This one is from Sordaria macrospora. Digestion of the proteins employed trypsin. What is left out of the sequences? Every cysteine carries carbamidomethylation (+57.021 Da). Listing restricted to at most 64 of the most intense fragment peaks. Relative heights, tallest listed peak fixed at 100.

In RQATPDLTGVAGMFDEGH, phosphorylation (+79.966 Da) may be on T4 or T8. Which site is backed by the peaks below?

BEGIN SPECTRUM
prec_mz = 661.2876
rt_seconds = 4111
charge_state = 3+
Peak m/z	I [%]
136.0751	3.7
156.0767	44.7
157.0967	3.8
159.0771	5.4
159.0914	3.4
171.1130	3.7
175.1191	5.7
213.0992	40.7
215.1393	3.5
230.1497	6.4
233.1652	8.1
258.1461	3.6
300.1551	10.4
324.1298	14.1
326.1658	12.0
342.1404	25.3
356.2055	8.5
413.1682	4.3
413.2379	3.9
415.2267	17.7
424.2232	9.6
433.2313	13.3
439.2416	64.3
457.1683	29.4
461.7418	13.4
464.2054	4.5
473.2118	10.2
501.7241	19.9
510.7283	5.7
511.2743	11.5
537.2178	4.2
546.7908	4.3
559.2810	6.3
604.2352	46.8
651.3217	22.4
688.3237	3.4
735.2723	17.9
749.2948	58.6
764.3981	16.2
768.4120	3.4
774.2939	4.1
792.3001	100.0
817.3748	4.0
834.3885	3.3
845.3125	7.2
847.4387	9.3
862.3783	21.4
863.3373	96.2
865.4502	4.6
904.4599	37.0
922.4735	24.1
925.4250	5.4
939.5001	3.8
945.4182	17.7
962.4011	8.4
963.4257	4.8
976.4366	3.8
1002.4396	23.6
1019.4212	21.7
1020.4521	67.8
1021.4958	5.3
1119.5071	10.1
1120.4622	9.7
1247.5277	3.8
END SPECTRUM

The site is T4: RQAT[+79.9663]PDLTGVAGMFDEGH. The site that agrees with b_6+ at 749.2948, b_7+ at 862.3783 and y_11+ at 1120.4622 is T4 and not T8.

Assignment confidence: 99%
Labelled peaks:
mz,ion
156.0767,y_1+
213.0992,y_2+
342.1404,y_3+
457.1683,y_4+
604.2352,y_5+
735.2723,y_6+
792.3001,y_7+
863.3373,y_8+
962.4011,y_9+
1019.4212,y_10+
1120.4622,y_11+
356.2055,b_3+
537.2178,b_4+
749.2948,b_6+
862.3783,b_7+
963.4257,b_8+
1020.4521,b_9+
510.7283,b_9++
1119.5071,b_10+
324.1298,y_3-H2O+
774.2939,y_7-H2O+
845.3125,y_8-H2O+
439.2416,b_4-H3PO4+
651.3217,b_6-H3PO4+
326.1658,b_6-H3PO4++
764.3981,b_7-H3PO4+
865.4502,b_8-H3PO4+
945.4182,b_8-H2O+
433.2313,b_8-H3PO4++
473.2118,b_8-H2O++
922.4735,b_9-H3PO4+
1002.4396,b_9-H2O+
461.7418,b_9-H3PO4++
501.7241,b_9-H2O++
511.2743,b_10-H3PO4++
546.7908,b_11-H3PO4++
834.3885,a_7+
157.0967,int(GV)
159.0771,int(TG)
171.1130,int(VA)
215.1393,int(LT)
258.1461,int(TGV)